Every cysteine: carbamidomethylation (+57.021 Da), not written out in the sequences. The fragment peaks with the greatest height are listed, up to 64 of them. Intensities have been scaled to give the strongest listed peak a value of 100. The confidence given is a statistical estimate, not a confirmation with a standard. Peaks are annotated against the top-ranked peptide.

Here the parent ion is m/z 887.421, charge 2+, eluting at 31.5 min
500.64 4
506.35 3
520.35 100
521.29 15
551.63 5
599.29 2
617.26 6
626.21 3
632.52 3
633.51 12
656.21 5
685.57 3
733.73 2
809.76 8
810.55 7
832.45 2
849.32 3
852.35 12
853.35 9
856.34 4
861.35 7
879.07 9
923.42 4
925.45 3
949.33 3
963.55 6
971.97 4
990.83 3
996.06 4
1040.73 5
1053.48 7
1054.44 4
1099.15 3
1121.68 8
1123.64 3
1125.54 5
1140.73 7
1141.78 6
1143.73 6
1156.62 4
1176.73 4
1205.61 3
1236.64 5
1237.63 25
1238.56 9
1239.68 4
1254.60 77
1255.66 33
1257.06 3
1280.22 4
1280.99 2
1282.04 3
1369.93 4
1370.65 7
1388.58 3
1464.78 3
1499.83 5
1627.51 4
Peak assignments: 520.35 [y4] | 633.51 [y5 +I] | 925.45 [y7 +YE] | 1053.48 [y8 +Q] | 1140.73 [y9 +S] | 1255.66 [y10 +D] | 685.57 [y11++ +N] | 849.32 [b8] | 1254.60 [b11 +YEI] | 1499.83 [y12-NH3] | 617.26 [b6-NH3] | 832.45 [b8-NH3] | 1236.64 [b11-H2O] | 1237.63 [b11-NH3 or y10-H2O] | 521.29 [y4 isotope] | 1054.44 [y8 isotope] | 1141.78 [y9 isotope]
Candidate: GVTFNDSQYEIPFEK
Reliability: secure, 99%
PTMs: none; Molecular formula: C81H116N18O27; Backbone bonds with an ion: 7 of 14; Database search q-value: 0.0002; Precursor neutral mass: 1772.827 Da; Order not fixed by the main ion series: G1-F4, Y9-E10, P12-K15

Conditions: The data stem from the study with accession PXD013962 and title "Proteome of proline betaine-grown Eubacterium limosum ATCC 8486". Species sampled: Eubacterium limosum. Recorded for this sample: strain: ATCC 8486; material: cells; medium: defined medium with 50 mM proline betaine; treatment: growth substrate proline betaine. Digestion enzyme: trypsin. Tandem mass spectra were obtained on Orbitrap Fusion. Low-resolution MS/MS; allow 0.5 m/z on fragment masses.